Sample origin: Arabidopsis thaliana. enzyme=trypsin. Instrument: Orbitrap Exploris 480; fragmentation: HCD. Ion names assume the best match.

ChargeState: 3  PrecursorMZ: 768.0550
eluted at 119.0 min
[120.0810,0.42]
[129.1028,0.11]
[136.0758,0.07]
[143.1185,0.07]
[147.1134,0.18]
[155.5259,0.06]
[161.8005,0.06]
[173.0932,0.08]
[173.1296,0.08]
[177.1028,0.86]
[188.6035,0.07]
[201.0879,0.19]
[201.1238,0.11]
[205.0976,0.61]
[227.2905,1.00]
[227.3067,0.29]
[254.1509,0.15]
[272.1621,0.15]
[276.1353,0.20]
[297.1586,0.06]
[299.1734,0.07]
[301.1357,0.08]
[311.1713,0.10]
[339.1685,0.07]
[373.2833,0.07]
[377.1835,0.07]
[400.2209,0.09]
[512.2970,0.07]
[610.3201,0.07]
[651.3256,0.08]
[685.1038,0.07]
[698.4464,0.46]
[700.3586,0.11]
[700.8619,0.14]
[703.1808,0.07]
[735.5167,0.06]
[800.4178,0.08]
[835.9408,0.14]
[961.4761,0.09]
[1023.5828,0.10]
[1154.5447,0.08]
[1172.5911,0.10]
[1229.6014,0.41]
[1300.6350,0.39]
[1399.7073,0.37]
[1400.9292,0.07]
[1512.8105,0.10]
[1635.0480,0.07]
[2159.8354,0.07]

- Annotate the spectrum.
  m/z 147.1134: y1 +K
m/z 373.2833: y3 +LI
m/z 698.4464: y6 +PLD
m/z 1023.5828: y9 +STH
m/z 512.2970: y9^2+
m/z 1172.5911: y10 +C[Methylthio]
m/z 1229.6014: y11 +G
m/z 1300.6350: y12 +A
m/z 1399.7073: y13 +V
m/z 700.3586: y13^2+
m/z 1512.8105: y14 +I
m/z 800.4178: y15^2+ +S
m/z 835.9408: y16^2+ +A
m/z 205.0976: b2 +GF
m/z 276.1353: b3 +A
m/z 129.1028: y1-H2O
m/z 177.1028: a2
m/z 173.0932: AE-CO internal
m/z 173.1296: SI-CO internal
m/z 201.0879: AE internal
m/z 201.1238: SI internal
m/z 254.1509: IAS-H2O internal
m/z 272.1621: IAS internal
m/z 299.1734: GGIA internal
m/z 120.0810: immonium F
m/z 700.8619: y13^2+ isotope

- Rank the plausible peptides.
  GFAEGGIASIVAGC[Methylthio]STHPLDLIK, confident